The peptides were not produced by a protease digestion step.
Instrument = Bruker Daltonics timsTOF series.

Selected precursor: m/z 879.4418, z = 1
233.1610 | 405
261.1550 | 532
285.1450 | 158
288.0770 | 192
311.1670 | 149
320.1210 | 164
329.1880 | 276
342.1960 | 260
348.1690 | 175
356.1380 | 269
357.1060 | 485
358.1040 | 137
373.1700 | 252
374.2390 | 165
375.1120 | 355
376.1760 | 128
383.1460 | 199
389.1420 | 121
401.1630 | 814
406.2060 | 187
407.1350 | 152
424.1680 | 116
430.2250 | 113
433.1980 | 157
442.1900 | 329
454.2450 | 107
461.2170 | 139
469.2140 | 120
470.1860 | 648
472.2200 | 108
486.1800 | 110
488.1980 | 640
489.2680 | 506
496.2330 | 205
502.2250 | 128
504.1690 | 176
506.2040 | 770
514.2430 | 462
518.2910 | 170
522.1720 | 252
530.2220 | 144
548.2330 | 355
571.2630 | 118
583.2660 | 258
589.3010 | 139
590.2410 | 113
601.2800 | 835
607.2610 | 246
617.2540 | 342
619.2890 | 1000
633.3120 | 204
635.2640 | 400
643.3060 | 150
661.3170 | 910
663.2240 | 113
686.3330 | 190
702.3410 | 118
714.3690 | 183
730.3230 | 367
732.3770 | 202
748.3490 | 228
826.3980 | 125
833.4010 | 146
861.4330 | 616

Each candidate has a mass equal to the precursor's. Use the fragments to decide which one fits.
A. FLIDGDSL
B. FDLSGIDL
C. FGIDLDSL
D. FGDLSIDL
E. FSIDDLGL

A, i.e. FLIDGDSL.

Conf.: 99%
Marked peaks: a2 233.16, b2 261.16, int(DGD) 288.08, int(LID) 342.20, y4-H2O 373.17, b3 374.24, int(DGDS) 375.11, int(IDGD) 401.16, y5-H2O 488.20, b4 489.27, y5 506.20, y6-H2O 601.28, y6 619.29, a6 633.31, b6-H2O 643.31, b6 661.32, y7-H2O 714.37, b7-H2O 730.32, y7 732.38, b7 748.35, precursor-H2O 861.43